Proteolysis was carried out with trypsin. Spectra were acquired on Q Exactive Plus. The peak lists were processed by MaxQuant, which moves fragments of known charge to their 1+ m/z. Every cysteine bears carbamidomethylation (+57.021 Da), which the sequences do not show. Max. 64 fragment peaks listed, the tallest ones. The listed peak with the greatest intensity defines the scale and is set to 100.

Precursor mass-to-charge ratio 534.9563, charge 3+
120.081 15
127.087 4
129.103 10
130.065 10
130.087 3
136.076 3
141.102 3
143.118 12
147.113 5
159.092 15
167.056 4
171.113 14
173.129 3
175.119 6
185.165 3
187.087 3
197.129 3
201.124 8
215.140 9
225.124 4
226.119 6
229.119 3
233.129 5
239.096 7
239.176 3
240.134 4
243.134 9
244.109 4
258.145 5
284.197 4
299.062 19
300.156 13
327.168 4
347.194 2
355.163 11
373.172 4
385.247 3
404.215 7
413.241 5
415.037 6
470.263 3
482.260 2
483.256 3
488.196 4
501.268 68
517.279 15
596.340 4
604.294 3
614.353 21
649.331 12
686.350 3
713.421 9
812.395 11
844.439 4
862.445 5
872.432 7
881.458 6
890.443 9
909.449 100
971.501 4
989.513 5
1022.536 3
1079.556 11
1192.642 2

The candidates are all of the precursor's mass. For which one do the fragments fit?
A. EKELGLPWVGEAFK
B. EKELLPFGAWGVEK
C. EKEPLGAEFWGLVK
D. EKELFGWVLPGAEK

(D)

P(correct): 0.99
Ion assignments:
147.113	y1
347.194	y3
404.215	y4
501.268	y5
614.353	y6
713.421	y7
258.145	b2
890.443	b7
989.513	b8
129.103	y1-H2O
130.087	y1-NH3
483.256	y5-H2O
596.340	y6-H2O
240.134	b2-H2O
482.260	b4-H2O
686.350	b6-H2O
872.432	b7-H2O
971.501	b8-H2O
862.445	a7
226.119	internal PGA
355.163	internal PGAE
120.081	imm. F
159.092	imm. W